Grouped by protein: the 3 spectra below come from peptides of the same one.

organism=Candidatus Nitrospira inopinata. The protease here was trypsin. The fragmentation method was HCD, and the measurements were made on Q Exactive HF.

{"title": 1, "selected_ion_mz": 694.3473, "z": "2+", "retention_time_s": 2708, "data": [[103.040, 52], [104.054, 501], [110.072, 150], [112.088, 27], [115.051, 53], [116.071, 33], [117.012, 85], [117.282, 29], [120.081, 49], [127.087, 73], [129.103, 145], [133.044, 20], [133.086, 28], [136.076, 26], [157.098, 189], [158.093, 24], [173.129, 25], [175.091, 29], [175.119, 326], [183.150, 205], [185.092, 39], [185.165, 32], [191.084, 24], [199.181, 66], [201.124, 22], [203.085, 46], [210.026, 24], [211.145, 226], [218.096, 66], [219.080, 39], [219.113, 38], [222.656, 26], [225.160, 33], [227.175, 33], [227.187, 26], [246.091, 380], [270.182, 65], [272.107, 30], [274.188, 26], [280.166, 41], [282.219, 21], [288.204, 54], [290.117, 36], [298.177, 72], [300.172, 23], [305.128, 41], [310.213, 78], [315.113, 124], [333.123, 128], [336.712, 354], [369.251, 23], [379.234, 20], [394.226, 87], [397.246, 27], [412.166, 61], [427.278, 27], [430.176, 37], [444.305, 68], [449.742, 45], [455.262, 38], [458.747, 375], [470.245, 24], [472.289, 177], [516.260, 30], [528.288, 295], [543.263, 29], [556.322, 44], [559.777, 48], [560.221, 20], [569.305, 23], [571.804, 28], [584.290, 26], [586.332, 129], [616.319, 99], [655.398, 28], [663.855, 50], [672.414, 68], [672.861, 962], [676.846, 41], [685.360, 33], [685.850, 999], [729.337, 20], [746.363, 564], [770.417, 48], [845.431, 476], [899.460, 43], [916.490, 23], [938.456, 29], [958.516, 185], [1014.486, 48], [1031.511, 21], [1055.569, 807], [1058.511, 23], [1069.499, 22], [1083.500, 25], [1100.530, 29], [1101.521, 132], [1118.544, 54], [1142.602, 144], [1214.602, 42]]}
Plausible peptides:
  [Carbamyl]-AMSPLVC[Carbamidomethyl]NPTVR	0.85
Labelled peaks: 175.119 = y1; 274.188 = y2; 472.289 = y4; 586.332 = y5; 746.363 = y6; 845.431 = y7; 958.516 = y8; 1055.569 = y9; 528.288 = y9²⁺; 1142.602 = y10; 571.804 = y10²⁺; 115.051 = b1; 246.091 = b2; 333.123 = b3; 430.176 = b4; 543.263 = b5; 158.093 = y1-NH3; 455.262 = y4-NH3; 569.305 = y5-NH3; 729.337 = y6-NH3; 315.113 = b3-H2O; 412.166 = b4-H2O; 218.096 = a2; 305.128 = a3; 157.098 = internal SP-CO; 173.129 = internal TV-CO; 183.150 = internal PL-CO; 185.092 = internal SP; 191.084 = internal MS-CO; 201.124 = internal TV; 211.145 = internal PL; 219.080 = internal MS; 280.166 = internal SPL-H2O; 298.177 = internal SPL; 310.213 = internal PLV; 397.246 = internal SPLV; 470.245 = internal PLVC[Carbamidomethyl]; 584.290 = internal PLVC[Carbamidomethyl]N; 104.054 = M immonium; 112.088 = R-NH3 immonium; 133.044 = C(cam) immonium

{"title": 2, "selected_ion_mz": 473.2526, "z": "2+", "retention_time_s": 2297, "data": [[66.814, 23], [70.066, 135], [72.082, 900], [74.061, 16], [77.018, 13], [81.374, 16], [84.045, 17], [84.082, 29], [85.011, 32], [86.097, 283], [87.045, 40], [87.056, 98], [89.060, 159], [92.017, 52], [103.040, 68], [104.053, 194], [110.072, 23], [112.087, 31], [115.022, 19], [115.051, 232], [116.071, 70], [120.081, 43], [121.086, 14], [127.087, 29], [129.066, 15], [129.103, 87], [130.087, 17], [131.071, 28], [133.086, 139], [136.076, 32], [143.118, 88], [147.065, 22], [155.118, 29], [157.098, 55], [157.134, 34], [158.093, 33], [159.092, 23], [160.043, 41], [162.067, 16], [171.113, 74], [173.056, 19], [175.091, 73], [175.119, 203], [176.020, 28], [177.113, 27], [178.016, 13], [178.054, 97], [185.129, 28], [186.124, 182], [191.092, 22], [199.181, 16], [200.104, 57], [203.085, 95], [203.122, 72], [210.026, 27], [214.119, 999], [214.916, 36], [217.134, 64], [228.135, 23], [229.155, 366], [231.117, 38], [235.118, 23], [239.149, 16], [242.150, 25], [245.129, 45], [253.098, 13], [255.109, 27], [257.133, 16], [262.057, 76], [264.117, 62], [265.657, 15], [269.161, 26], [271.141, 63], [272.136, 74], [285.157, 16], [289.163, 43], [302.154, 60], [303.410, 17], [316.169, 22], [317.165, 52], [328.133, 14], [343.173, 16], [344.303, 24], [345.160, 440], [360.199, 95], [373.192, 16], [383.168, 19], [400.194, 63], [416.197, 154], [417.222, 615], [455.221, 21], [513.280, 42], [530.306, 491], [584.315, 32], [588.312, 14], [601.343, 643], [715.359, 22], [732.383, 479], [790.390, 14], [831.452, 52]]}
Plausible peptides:
  [Carbamyl]-AVMALGANR	0.90
Labelled peaks: 175.119 = y1; 289.163 = y2; 360.199 = y3; 417.222 = y4; 530.306 = y5; 265.657 = y5²⁺; 601.343 = y6; 732.383 = y7; 831.452 = y8; 115.051 = b1; 214.119 = b2; 345.160 = b3; 416.197 = b4; 158.093 = y1-NH3; 272.136 = y2-NH3; 343.173 = y3-NH3; 400.194 = y4-NH3; 513.280 = y5-NH3; 584.315 = y6-NH3; 715.359 = y7-NH3; 87.056 = a1; 186.124 = a2; 317.165 = a3; 129.066 = internal GA; 143.118 = internal LG-CO; 157.134 = internal AL-CO; 171.113 = internal LG; 175.091 = internal MA-CO; 185.129 = internal AL; 203.085 = internal MA; 203.122 = internal VM-CO; 231.117 = internal VM; 242.150 = internal ALG; 302.154 = internal VMA; 316.169 = internal MAL; 373.192 = internal MALG; 72.082 = V immonium; 86.097 = L/I immonium; 104.053 = M immonium; 112.087 = R-NH3 immonium

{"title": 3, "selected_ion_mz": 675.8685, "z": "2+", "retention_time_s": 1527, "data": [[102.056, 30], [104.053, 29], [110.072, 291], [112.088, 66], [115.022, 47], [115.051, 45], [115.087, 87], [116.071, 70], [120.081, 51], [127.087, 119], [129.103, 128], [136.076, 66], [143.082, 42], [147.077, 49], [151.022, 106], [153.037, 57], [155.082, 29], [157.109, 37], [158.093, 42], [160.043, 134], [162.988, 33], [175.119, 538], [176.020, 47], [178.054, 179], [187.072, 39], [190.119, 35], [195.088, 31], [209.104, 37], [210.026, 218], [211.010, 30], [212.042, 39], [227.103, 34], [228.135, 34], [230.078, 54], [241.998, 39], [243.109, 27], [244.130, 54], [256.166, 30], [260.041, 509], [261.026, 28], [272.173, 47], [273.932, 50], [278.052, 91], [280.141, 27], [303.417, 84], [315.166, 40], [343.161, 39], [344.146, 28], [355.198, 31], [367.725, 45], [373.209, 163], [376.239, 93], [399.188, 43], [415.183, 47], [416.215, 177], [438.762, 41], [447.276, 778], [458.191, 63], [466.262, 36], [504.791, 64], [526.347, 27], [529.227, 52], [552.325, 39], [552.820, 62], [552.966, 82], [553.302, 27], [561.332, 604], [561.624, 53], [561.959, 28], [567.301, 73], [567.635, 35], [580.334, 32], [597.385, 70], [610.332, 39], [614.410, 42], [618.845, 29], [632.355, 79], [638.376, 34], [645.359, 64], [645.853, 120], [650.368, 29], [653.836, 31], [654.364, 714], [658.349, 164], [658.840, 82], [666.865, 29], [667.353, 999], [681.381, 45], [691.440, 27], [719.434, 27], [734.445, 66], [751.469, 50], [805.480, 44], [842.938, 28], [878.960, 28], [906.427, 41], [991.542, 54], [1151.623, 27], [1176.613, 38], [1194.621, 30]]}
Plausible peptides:
  [Carbamyl]-ADLDAAHAIVRR	0.90
Labelled peaks: 175.119 = y1; 614.410 = y5; 751.469 = y6; 376.239 = y6²⁺; 447.276 = y8²⁺; 504.791 = y9²⁺; 561.332 = y10²⁺; 618.845 = y11²⁺; 115.051 = b1; 230.078 = b2; 343.161 = b3; 458.191 = b4; 529.227 = b5; 1176.613 = b11; 157.109 = y1-H2O; 158.093 = y1-NH3; 526.347 = y4-NH3; 597.385 = y5-NH3; 734.445 = y6-NH3; 367.725 = y6-NH3²⁺; 805.480 = y7-NH3; 438.762 = y8-NH3²⁺; 991.542 = y9-NH3; 552.325 = y10-H2O²⁺; 552.820 = y10-NH3²⁺; 610.332 = y11-NH3²⁺; 315.166 = a3; 666.865 = precursor-H2O²⁺; 667.353 = precursor-NH3²⁺; 115.087 = internal AA-CO; 143.082 = internal AA; 187.072 = internal DA; 209.104 = internal AH; 280.141 = internal AAH; 344.146 = internal DLD; 415.183 = internal DLDA; 110.072 = H immonium; 112.088 = R-NH3 immonium

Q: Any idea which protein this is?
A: 5-methyltetrahydropteroyltriglutamate--homocysteine methyltransferase (metE, A0A0S4KPR4).

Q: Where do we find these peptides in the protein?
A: ADLDAAHAIVRR (304-315), AVMALGANR (316-324), AMSPLVCNPTVR (392-403).

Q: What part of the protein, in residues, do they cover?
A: They cover 33 of 769 residues (4%).